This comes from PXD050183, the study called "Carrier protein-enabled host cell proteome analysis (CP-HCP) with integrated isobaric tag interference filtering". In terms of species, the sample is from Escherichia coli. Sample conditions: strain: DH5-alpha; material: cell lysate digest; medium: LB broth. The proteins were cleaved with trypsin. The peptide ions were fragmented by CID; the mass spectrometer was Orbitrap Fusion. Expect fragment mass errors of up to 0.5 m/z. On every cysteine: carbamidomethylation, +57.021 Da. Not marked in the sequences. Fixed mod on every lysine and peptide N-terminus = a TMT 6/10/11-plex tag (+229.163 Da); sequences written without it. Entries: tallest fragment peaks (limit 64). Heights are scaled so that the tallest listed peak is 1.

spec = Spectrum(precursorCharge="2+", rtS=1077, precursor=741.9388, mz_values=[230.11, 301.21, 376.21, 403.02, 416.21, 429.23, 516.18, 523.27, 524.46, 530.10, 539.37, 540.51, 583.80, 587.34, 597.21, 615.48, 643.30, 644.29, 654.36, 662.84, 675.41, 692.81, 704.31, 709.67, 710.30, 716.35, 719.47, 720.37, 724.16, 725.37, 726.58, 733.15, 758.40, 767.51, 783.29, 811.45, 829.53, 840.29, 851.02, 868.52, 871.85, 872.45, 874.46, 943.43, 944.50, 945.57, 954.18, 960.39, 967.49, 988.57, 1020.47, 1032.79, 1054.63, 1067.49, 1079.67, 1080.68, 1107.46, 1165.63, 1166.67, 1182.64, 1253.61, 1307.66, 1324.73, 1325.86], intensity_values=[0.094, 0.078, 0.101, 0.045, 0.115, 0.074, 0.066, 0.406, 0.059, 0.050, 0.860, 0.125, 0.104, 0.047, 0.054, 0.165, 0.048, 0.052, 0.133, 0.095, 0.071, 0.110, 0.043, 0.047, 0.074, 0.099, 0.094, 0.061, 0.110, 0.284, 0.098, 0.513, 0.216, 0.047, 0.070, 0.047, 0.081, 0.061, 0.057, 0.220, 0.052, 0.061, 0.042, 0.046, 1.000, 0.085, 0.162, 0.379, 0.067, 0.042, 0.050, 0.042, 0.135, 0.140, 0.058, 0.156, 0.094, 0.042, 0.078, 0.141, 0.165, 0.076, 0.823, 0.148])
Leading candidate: AQSVTLDYK
Match confidence: 99%
Modified residues: only the fixed ones
Bond coverage: 8 of 8
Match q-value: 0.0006
Protein's organism: Escherichia coli
Observed mass: 1481.863 Da
Stretches of unproven order: none
Assignments:
b1 301.21
y1 376.21
b2 429.23
b3 516.18
y2 539.37
y2 iso1 540.51
a4 587.34
b4 615.48
y3 654.36
b5 716.35
precursor-H2O^2+ 733.15
y4 767.51
b6-H2O 811.45
b6 829.53
y5 868.52
b7 944.50
b7 iso1 945.57
y6 967.49
y7 1054.63
a8 1079.67
b8 1107.46
y8-NH3 1165.63
y8 1182.64